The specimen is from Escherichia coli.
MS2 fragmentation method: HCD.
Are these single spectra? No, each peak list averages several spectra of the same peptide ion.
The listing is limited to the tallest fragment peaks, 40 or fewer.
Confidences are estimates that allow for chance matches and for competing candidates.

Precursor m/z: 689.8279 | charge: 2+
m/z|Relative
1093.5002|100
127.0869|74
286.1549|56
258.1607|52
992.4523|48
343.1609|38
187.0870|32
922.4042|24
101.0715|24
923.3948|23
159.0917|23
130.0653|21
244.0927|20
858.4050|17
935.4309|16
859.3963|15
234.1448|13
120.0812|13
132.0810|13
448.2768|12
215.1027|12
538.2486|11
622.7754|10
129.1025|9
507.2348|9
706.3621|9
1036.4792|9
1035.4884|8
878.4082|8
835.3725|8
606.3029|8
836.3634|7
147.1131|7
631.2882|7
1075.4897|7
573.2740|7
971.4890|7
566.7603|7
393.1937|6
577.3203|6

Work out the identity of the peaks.
- 147.1131: y1+
- 234.1448: y2+
- 448.2768: y4+
- 577.3203: y5+
- 706.3621: y6+
- 878.4082: y8+
- 935.4309: y9+
- 992.4523: y10+
- 1093.5002: y11+
- 286.1549: b2+
- 129.1025: y1-H2O+
- 1075.4897: y11-H2O+
- 538.2486: y11-H2O++
- 631.2882: y12-H2O++
- 258.1607: a2+
- 159.0917: immonium W

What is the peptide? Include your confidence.
VWTGGGDEETLSK (confidence 0.99)

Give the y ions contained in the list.
y1, y2, y4, y5, y6, y8, y9, y10 and y11.

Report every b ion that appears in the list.
b2.

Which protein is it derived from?
Fumarate hydratase class I, anaerobic (fumB, P14407), residues 121 to 133.